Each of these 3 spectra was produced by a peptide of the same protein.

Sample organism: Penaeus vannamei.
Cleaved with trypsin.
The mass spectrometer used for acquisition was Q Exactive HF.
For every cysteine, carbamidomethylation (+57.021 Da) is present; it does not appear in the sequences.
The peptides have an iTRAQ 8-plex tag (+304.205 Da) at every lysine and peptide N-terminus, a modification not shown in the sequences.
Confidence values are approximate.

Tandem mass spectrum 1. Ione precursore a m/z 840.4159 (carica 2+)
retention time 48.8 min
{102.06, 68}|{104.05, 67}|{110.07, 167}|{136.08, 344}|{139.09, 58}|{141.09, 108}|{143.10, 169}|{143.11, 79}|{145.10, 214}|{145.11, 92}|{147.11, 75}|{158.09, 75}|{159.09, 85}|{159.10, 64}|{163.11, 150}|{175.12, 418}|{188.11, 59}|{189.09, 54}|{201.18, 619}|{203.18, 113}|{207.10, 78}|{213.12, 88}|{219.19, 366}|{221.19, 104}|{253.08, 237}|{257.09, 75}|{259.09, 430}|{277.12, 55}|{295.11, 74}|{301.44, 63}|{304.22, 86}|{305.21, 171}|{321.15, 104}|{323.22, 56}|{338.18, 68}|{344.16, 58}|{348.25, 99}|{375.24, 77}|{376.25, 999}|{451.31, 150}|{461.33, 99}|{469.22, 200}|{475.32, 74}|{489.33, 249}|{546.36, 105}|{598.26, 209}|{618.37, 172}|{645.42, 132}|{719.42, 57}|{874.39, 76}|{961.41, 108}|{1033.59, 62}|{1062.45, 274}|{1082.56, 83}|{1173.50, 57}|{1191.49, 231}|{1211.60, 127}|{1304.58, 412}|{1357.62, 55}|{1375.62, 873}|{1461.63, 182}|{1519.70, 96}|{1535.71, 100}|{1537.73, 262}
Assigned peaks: 175.12 -> y1 +R, 338.18 -> y2 +Y, 469.22 -> y3 +M, 598.26 -> y4 +E, 874.39 -> y6 +FE, 961.41 -> y7 +S, 1062.45 -> y8 +T, 1191.49 -> y9 +E, 1304.58 -> y10 +L, 376.25 -> b1 +A, 489.33 -> b2 +L, 618.37 -> b3 +E, 719.42 -> b4 +T, 1082.56 -> b7 +SFE, 1211.60 -> b8 +E, 158.09 -> y1-NH3, 321.15 -> y2-NH3, 1173.50 -> y9-H2O, 348.25 -> a1, 461.33 -> a2, 189.09 -> internal-TS, 259.09 -> internal-EE, 277.12 -> internal-FE, 295.11 -> internal-MY, 102.06 -> immonium E, 104.05 -> immonium M, 136.08 -> immonium Y
Possible identities:
  ALETSFEEMYR, probability 99%

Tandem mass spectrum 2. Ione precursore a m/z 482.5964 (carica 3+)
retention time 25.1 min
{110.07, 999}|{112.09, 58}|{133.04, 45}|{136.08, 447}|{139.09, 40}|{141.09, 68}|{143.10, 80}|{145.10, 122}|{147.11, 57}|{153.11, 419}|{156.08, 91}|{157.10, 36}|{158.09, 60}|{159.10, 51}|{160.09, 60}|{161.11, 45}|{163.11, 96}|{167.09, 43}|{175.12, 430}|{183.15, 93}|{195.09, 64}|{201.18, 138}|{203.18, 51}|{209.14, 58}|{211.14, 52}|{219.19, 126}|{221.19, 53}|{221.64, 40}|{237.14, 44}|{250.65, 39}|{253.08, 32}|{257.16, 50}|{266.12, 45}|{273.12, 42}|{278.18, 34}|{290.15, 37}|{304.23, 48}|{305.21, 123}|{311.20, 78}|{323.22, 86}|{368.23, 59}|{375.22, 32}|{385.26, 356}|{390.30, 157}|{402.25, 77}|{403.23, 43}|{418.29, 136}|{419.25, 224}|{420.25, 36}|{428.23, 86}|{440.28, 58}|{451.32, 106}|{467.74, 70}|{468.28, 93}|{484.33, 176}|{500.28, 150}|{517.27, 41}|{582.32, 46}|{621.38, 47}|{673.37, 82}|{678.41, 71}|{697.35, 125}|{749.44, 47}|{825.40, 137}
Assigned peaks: 175.12 -> y1 +R, 385.26 -> y3 +PL, 484.33 -> y4 +V, 621.38 -> y5 +H, 311.20 -> y5(2+), 678.41 -> y6 +G, 749.44 -> y7 +A, 375.22 -> y7(2+), 419.25 -> b1 +N, 582.32 -> b2 +Y, 697.35 -> b3 +D, 825.40 -> b5 +AG, 158.09 -> y1-NH3, 368.23 -> y3-NH3, 167.09 -> internal-GH-CO, 183.15 -> internal-PL-CO, 195.09 -> internal-GH, 209.14 -> internal-HV-CO, 211.14 -> internal-PL, 237.14 -> internal-HV, 266.12 -> internal-AGH, 110.07 -> immonium H, 112.09 -> immonium R-NH3, 136.08 -> immonium Y
Possible identities:
  NYDAGHVPLR, probability 99%

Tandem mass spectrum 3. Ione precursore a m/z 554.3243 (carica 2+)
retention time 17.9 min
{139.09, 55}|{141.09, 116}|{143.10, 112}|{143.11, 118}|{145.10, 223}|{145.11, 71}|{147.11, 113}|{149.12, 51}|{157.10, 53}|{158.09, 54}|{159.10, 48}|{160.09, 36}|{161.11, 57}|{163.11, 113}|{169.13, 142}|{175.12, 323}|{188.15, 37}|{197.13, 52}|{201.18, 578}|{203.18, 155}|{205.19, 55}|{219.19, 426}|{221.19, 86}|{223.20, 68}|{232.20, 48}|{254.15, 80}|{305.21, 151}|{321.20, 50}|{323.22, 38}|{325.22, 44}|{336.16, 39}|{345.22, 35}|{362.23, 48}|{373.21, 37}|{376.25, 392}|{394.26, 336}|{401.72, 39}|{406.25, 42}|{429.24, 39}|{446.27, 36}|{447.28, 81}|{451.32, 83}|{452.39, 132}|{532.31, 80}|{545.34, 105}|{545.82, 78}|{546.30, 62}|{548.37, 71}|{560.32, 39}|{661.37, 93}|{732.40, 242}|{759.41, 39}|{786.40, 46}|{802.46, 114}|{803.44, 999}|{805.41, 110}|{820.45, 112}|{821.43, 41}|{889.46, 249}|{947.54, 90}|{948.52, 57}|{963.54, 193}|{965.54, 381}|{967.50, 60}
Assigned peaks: 175.12 -> y1 +R, 345.22 -> y3 +GI, 446.27 -> y4 +T, 560.32 -> y5 +N, 661.37 -> y6 +T, 732.40 -> y7 +A, 376.25 -> b1 +A, 447.28 -> b2 +A, 820.45 -> b6, 158.09 -> y1-NH3, 429.24 -> y4-NH3
Possible identities:
  AATNTGIR, probability 99%

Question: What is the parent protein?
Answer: Methionine aminopeptidase (C7M84_014954, A0A423SS39).

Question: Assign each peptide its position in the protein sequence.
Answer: ALETSFEEMYR (144-154), AATNTGIR (269-276), NYDAGHVPLR (373-382).

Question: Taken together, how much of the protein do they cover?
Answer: Coverage: 29 of 465 residues, 6%.